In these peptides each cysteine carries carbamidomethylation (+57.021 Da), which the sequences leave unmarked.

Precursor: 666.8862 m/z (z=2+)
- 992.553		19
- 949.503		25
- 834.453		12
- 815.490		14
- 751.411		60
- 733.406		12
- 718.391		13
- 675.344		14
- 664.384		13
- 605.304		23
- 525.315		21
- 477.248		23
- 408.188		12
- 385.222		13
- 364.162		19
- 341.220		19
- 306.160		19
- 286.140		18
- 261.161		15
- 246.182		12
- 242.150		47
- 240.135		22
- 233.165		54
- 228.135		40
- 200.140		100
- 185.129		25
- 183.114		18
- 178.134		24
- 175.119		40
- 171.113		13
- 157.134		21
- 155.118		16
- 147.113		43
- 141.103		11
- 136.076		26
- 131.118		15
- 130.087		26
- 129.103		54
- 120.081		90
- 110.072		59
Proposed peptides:
- NLLGAIPEHLQK (confidence 90%)
Mods: none
Formula: C60H101N17O17
Precursor error: +1.3 ppm
Bond coverage: 5 of 11
Source protein: Cysteine synthase 1 (cys-17, Q7RYW6)
Position in protein: 360-371
Neutral mass: 1331.758 Da
Explained peaks: a2+ = 200.140; y6+ = 751.411; imm H = 110.072; y1-H2O+ = 129.103; int LGA = 242.150; y1+ = 147.113; b2+ = 228.135; y1-NH3+ = 130.087; int IPEH = 477.248; int PEHLQ = 605.304; y4+ = 525.315; b3+ = 341.220; y9+ = 992.553; int PEH = 364.162; y6-H2O+ = 733.406

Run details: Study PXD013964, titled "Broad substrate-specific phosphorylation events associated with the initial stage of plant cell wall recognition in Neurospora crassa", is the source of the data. organism=Neurospora crassa. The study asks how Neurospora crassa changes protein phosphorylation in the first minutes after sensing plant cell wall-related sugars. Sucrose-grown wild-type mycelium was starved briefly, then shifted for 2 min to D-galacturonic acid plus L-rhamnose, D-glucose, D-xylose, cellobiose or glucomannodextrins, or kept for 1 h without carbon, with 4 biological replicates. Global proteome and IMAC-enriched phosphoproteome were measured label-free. Experimental condition: strain: FGSC 2489; genotype: wild type; medium: Vogel's salts, pre-grown on 2% sucrose; treatment: cellobiose; dose: 0.5%; time: 2 minute. Enzyme: trypsin. Note that the instrument was Q Exactive.